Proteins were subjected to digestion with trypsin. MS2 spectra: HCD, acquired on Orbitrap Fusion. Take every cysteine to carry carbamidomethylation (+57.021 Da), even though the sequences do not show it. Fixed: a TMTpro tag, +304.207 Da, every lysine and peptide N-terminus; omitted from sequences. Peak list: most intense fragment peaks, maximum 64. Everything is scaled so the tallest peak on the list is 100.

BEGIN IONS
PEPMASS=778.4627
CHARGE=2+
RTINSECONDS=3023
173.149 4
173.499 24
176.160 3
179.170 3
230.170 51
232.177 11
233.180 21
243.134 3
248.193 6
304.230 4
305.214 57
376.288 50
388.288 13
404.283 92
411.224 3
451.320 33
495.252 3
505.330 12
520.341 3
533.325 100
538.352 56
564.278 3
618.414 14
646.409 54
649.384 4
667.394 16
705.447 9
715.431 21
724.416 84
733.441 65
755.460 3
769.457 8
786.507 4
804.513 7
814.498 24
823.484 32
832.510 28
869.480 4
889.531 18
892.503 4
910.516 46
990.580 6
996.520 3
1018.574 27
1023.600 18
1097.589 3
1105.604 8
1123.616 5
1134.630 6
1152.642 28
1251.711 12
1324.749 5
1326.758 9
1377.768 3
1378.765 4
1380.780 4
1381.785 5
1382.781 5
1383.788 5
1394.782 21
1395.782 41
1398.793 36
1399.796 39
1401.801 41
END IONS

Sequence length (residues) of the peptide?
It contains 9 residues.

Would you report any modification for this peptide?
Nope.

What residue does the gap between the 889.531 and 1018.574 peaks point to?
The peaks are 129.043 apart, matching glutamate (E) with residue mass 129.043.

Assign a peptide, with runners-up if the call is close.
VELSVGESK
Reliability: almost certain

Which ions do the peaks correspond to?
243.134 int(EL)
305.214 intact tag
376.288 a1
404.283 b1
451.320 y1
505.330 a2
520.341 y2-H2O
533.325 b2
538.352 y2
618.414 a3
646.409 b3
649.384 y3-H2O
667.394 y3
705.447 a4
715.431 b4-H2O
724.416 y4
733.441 b4
769.457 precursor-H2O++
804.513 a5
814.498 b5-H2O
823.484 y5
832.510 b5
889.531 b6
892.503 y6-H2O
910.516 y6
990.580 a7
1018.574 b7
1023.600 y7
1105.604 b8
1134.630 y8-H2O
1152.642 y8

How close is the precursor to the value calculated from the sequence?
We calculate m/z 778.4630, so the error is -0.4 ppm.